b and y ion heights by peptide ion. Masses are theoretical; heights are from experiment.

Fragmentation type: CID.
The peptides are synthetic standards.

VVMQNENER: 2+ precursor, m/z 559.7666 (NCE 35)
-----
• 175.119/1 "y1+"
• 199.144/12 "b2+"
• 304.162/3 "y2+"
• 330.185/3 "b3+"
• 331.149/1 "y5++"
• 395.178/1 "y6++"
• 418.204/8 "y3+"
• 458.243/5 "b4+"
• 460.698/100 "y7++"
• 510.232/8 "y8++"
• 547.247/6 "y4+"
• 572.286/2 "b5+"
• 661.290/26 "y5+"
• 701.329/2 "b6+"
• 789.349/23 "y6+"
• 815.372/1 "b7+"
• 920.389/51 "y7+"
• 944.414/2 "b8+"
• 1019.457/1 "y8+"
-----

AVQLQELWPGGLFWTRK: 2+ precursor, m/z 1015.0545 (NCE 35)
-----
• 299.171/1 "b3+"
• 303.214/1 "y2+"
• 404.262/1 "y3+"
• 412.255/2 "b4+"
• 531.298/1 "y9++"
• 540.314/2 "b5+"
• 590.341/3 "y4+"
• 624.338/1 "y10++"
• 669.357/5 "b6+"
• 680.880/1 "y11++"
• 737.409/7 "y5+"
• 745.401/1 "y12++"
• 782.441/9 "b7+"
• 809.430/1 "y13++"
• 850.493/1 "y6+"
• 865.972/2 "y14++"
• 907.515/3 "y7+"
• 942.002/2 "b16++"
• 964.536/5 "y8+"
• 968.520/12 "b8+"
• 979.536/1 "y16++"
• 1061.589/100 "y9+"
• 1065.573/2 "b9+"
• 1122.594/1 "b10+"
• 1179.616/1 "b11+"
• 1247.668/33 "y10+"
• 1292.700/1 "b12+"
• 1360.752/11 "y11+"
• 1439.768/1 "b13+"
• 1489.795/7 "y12+"
• 1617.854/4 "y13+"
• 1625.848/1 "b14+"
• 1726.895/1 "b15+"
• 1730.938/1 "y14+"
• 1858.996/1 "y15+"
• 1882.996/1 "b16+"
-----

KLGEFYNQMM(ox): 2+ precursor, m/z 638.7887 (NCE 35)
-----
• 242.186/3 "b2+"
• 288.163/1 "b5++"
• 297.094/33 "y2+"
• 299.208/2 "b3+"
• 425.152/14 "y3+"
• 426.716/1 "b7++"
• 428.250/29 "b4+"
• 490.745/5 "b8++"
• 539.195/36 "y4+"
• 556.266/35 "b9++"
• 575.319/31 "b5+"
• 702.259/22 "y5+"
• 738.382/50 "b6+"
• 849.327/33 "y6+"
• 852.425/20 "b7+"
• 978.370/4 "y7+"
• 980.484/51 "b8+"
• 1035.391/11 "y8+"
• 1111.524/100 "b9+"
• 1148.475/1 "y9+"
-----

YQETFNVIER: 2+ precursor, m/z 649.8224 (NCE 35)
-----
• 292.129/38 "b2+"
• 304.162/7 "y2+"
• 389.216/1 "y6++"
• 417.246/20 "y3+"
• 421.172/15 "b3+"
• 439.740/1 "y7++"
• 504.261/3 "y8++"
• 516.314/6 "y4+"
• 522.219/7 "b4+"
• 568.291/6 "y9++"
• 630.357/22 "y5+"
• 669.288/5 "b5+"
• 777.425/22 "y6+"
• 783.331/2 "b6+"
• 878.473/41 "y7+"
• 882.399/6 "b7+"
• 995.483/4 "b8+"
• 1007.516/100 "y8+"
• 1124.526/3 "b9+"
• 1135.574/1 "y9+"
-----

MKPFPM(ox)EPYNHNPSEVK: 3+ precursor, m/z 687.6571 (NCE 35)
-----
• 231.632/1 "y4++"
• 246.181/1 "y2+"
• 260.143/3 "b2+"
• 301.162/1 "b5++"
• 337.179/1 "y6++"
• 357.195/1 "b3+"
• 375.224/1 "y3+"
• 405.709/1 "y7++"
• 439.201/1 "b7++"
• 462.256/1 "y4+"
• 462.730/1 "y8++"
• 504.264/1 "b4+"
• 544.262/1 "y9++"
• 559.309/1 "y5+"
• 569.259/1 "b9++"
• 592.788/3 "y10++"
• 601.317/8 "b5+"
• 626.280/1 "b10++"
• 657.310/1 "y11++"
• 673.352/2 "y6+"
• 730.827/1 "y12++"
• 748.352/1 "b6+"
• 751.831/1 "b12++"
• 779.354/13 "y13++"
• 800.358/1 "b13++"
• 810.410/1 "y7+"
• 852.888/2 "y14++"
• 877.395/1 "b7+"
• 901.414/100 "y15++"
• 908.395/6 "b15++"
• 924.453/1 "y8+"
• 957.929/1 "b16++"
• 965.462/1 "y16++"
• 974.447/1 "b8+"
• 1087.517/1 "y9+"
• 1137.511/1 "b9+"
• 1184.569/1 "y10+"
• 1251.554/1 "b10+"
• 1313.612/1 "y11+"
• 1388.613/1 "b11+"
• 1460.647/1 "y12+"
• 1557.700/1 "y13+"
-----

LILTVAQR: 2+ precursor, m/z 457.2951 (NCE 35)
-----
• 175.119/3 "y1+"
• 227.175/35 "b2+"
• 237.145/1 "y4++"
• 303.178/4 "y2+"
• 340.259/14 "b3+"
• 344.211/11 "y6++"
• 374.215/24 "y3+"
• 400.753/93 "y7++"
• 441.307/9 "b4+"
• 473.283/12 "y4+"
• 540.376/11 "b5+"
• 574.331/33 "y5+"
• 611.413/3 "b6+"
• 687.415/100 "y6+"
• 739.471/3 "b7+"
• 800.499/23 "y7+"
-----

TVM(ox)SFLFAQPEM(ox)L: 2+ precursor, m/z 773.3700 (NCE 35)
-----
• 279.137/4 "y2+"
• 348.159/1 "b3+"
• 408.180/2 "y3+"
• 435.191/1 "b4+"
• 505.233/100 "y4+"
• 582.259/4 "b5+"
• 633.291/38 "y5+"
• 695.343/28 "b6+"
• 704.328/27 "y6+"
• 842.412/25 "b7+"
• 851.397/50 "y7+"
• 913.449/39 "b8+"
• 964.481/14 "y8+"
• 1041.507/87 "b9+"
• 1111.549/2 "y9+"
• 1138.560/1 "b10+"
• 1198.581/3 "y10+"
• 1267.603/3 "b11+"
• 1345.617/1 "y11+"
• 1414.638/1 "b12+"
-----

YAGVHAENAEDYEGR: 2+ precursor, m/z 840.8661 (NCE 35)
-----
• 235.108/1 "b2+"
• 292.129/5 "b3+"
• 361.183/2 "y3+"
• 391.198/4 "b4+"
• 421.693/1 "b8++"
• 457.212/1 "b9++"
• 521.733/1 "b10++"
• 524.246/46 "y4+"
• 528.257/23 "b5+"
• 577.241/1 "y10++"
• 579.247/1 "b11++"
• 599.294/22 "b6+"
• 639.273/18 "y5+"
• 645.771/100 "y11++"
• 695.305/8 "y12++"
• 723.816/36 "y13++"
• 725.299/3 "b13++"
• 728.336/16 "b7+"
• 753.810/2 "b14++"
• 759.334/11 "y14++"
• 768.316/16 "y6+"
• 842.379/1 "b8+"
• 913.416/10 "b9+"
• 953.396/36 "y8+"
• 1042.459/17 "b10+"
• 1082.438/61 "y9+"
• 1153.476/94 "y10+"
• 1157.486/39 "b11+"
• 1290.535/58 "y11+"
• 1320.549/7 "b12+"
• 1389.603/1 "y12+"
• 1446.624/3 "y13+"
• 1449.592/15 "b13+"
• 1506.613/3 "b14+"
-----

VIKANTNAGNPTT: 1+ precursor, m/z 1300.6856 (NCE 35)
-----
• 412.292/1 "b4+"
• 432.209/1 "y4+"
• 489.230/1 "y5+"
• 526.335/2 "b5+"
• 560.267/1 "y6+"
• 627.382/3 "b6+"
• 674.310/1 "y7+"
• 741.425/8 "b7+"
• 775.358/3 "y8+"
• 812.462/9 "b8+"
• 869.484/6 "b9+"
• 889.401/3 "y9+"
• 960.438/5 "y10+"
• 983.527/100 "b10+"
• 1080.580/7 "b11+"
• 1088.533/22 "y11+"
• 1181.627/29 "b12+"
• 1201.617/1 "y12+"
-----

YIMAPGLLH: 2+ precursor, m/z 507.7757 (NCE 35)
-----
• 156.077/1 "y1+"
• 220.137/1 "y4++"
• 268.663/2 "y5++"
• 269.161/2 "y2+"
• 277.155/33 "b2+"
• 304.182/1 "y6++"
• 369.702/3 "y7++"
• 382.245/1 "y3+"
• 408.195/10 "b3+"
• 426.244/1 "y8++"
• 439.266/1 "y4+"
• 479.232/21 "b4+"
• 536.319/37 "y5+"
• 576.285/1 "b5+"
• 607.356/19 "y6+"
• 633.307/1 "b6+"
• 738.397/100 "y7+"
• 746.391/1 "b7+"
• 851.481/1 "y8+"
• 859.475/2 "b8+"
-----

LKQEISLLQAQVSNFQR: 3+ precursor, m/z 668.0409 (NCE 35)
-----
• 242.186/4 "b2+"
• 250.147/1 "b4++"
• 282.648/1 "y4++"
• 303.178/7 "y2+"
• 326.164/1 "y5++"
• 350.205/1 "b6++"
• 370.245/2 "b3+"
• 375.698/3 "y6++"
• 406.747/1 "b7++"
• 439.728/5 "y7++"
• 450.246/15 "y3+"
• 463.289/3 "b8++"
• 475.246/5 "y8++"
• 499.287/9 "b4+"
• 527.319/16 "b9++"
• 539.275/12 "y9++"
• 562.837/18 "b10++"
• 564.289/27 "y4+"
• 595.817/12 "y10++"
• 612.372/33 "b5+"
• 626.867/39 "b11++"
• 651.321/100 "y5+"
• 652.359/38 "y11++"
• 676.401/8 "b12++"
• 695.875/22 "y12++"
• 699.404/6 "b6+"
• 719.917/12 "b13++"
• 750.389/52 "y6+"
• 752.418/9 "y13++"
• 776.938/14 "b14++"
• 812.488/18 "b7+"
• 850.473/11 "b15++"
• 878.448/27 "y7+"
• 914.502/27 "b16++"
• 925.572/17 "b8+"
• 949.485/19 "y8+"
• 1053.630/11 "b9+"
• 1077.544/5 "y9+"
• 1124.667/6 "b10+"
• 1190.628/1 "y10+"
• 1252.726/2 "b11+"
• 1303.712/1 "y11+"
• 1351.794/1 "b12+"
• 1390.744/1 "y12+"
• 1438.826/1 "b13+"
-----

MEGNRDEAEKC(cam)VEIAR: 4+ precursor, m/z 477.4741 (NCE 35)
-----
• 175.119/1 "y1+"
• 180.124/1 "y3++"
• 246.156/1 "y2+"
• 261.090/6 "b2+"
• 294.632/1 "b5++"
• 318.112/1 "b3+"
• 335.511/1 "y8+++"
• 352.145/1 "b6++"
• 359.190/2 "y9+++"
• 359.240/2 "y3+"
• 374.195/2 "y6++"
• 387.505/1 "b10+++"
• 402.205/1 "y10+++"
• 416.666/1 "b7++"
• 432.155/1 "b4+"
• 438.242/1 "y7++"
• 440.547/1 "y11+++"
• 440.848/1 "b11+++"
• 452.185/1 "b8++"
• 488.283/2 "y4+"
• 492.581/1 "y12+++"
• 502.763/1 "y8++"
• 530.595/2 "y13+++"
• 538.282/3 "y9++"
• 549.602/100 "y14+++"
• 554.580/1 "b14+++"
• 578.259/1 "b15+++"
• 580.754/1 "b10++"
• 587.351/4 "y5+"
• 588.256/1 "b5+"
• 592.616/83 "y15+++"
• 602.803/2 "y10++"
• 660.317/1 "y11++"
• 660.769/1 "b11++"
• 703.283/1 "b6+"
• 710.303/1 "b12++"
• 747.382/1 "y6+"
• 774.825/1 "b13++"
• 832.325/1 "b7+"
• 866.885/1 "b15++"
• 875.477/1 "y7+"
• 888.421/1 "y15++"
• 903.362/1 "b8+"
• 1004.519/1 "y8+"
• 1032.405/1 "b9+"
• 1075.556/1 "y9+"
• 1160.500/1 "b10+"
-----

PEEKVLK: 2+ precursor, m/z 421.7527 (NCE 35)
-----
• 147.113/34 "y1+"
• 227.103/49 "b2+"
• 244.184/11 "y4++"
• 260.197/16 "y2+"
• 292.158/19 "b5++"
• 348.700/22 "b6++"
• 356.145/37 "b3+"
• 359.265/11 "y3+"
• 373.226/16 "y6++"
• 484.240/20 "b4+"
• 487.360/18 "y4+"
• 583.309/19 "b5+"
• 616.403/100 "y5+"
• 696.393/96 "b6+"
• 745.445/44 "y6+"
-----